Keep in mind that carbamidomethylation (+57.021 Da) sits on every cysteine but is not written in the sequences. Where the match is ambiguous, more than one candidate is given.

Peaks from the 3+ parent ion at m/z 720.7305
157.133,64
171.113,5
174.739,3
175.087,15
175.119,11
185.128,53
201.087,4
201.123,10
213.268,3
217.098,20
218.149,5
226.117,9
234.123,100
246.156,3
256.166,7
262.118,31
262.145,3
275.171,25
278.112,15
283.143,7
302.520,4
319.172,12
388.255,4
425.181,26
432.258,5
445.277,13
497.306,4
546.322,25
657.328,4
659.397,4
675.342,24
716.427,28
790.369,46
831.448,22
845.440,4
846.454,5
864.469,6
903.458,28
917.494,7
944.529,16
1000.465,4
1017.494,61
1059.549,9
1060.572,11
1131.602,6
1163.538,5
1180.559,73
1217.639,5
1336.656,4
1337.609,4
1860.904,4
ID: ALAEHRPAALADLDGITGIGAK
Certainty: 99%
Modifications: none; Monoisotopic mass: 2159.1699 Da; Mass error: -0.1 ppm; Intensity explained: 34%; Bond coverage: 14 of 21; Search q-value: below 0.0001; Neutral mass: 2159.170 Da
Fragment annotation: a2 (157.133); b2 (185.128); y8 (716.427); y6 (546.322); y3 (275.171); y9 (831.448); y10 (944.529); y5 (445.277); y2-NH3 (201.123); y11 (1059.549); b9 (917.494); b3 (256.166); y2 (218.149); b8 (846.454); y4 (388.255); y7 (659.397)
Likely also present: NFYNLDENLGSR [z=2] - y1 (175.119); b2 (262.118); y3 (319.172); b3 (425.181); y6 (675.342); y7 (790.369); y9 (1017.494); y10 (1180.559)

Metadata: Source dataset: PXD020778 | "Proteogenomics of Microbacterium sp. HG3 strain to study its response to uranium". The sample originates from Microbacterium sp. Recorded for this sample: strain: HG3. The protease here was trypsin. Instrument | Q Exactive HF.